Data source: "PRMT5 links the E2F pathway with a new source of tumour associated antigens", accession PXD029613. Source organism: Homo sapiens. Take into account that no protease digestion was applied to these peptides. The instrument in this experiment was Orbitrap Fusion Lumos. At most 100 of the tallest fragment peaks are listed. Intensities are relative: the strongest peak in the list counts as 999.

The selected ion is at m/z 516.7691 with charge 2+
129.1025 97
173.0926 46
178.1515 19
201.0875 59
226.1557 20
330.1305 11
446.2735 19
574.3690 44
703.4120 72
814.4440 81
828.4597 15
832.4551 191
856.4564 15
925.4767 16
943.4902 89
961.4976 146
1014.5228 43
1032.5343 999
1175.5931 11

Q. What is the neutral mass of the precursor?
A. Result 1031.524 Da; calc: (m/z − 1.00728) × 2.

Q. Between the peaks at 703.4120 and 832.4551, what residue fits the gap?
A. Gap 129.0431: glutamate (E), residue mass 129.0426.

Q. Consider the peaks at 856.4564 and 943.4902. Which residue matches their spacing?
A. It works out to 87.0338, which fits serine (S) (residue mass 87.0320).

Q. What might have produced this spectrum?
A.
#1 AEEEKRLSA [firm]

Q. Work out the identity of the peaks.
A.
parent 1032.5343
y7 832.4551
y8 961.4976
b8 943.4902
y7-H2O 814.4440
y6 703.4120
b2 201.0875
a2 173.0926
y5 574.3690
y4 446.2735
b8-H2O 925.4767
b7 856.4564
a7 828.4597
b3 330.1305

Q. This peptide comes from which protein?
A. Protein scribble homolog (SCRIB, Q14160), residues 508 to 516.

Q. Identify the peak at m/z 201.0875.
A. m/z 201.0875 is due to b2, that is, the first 2 residues (AE), charge 1+.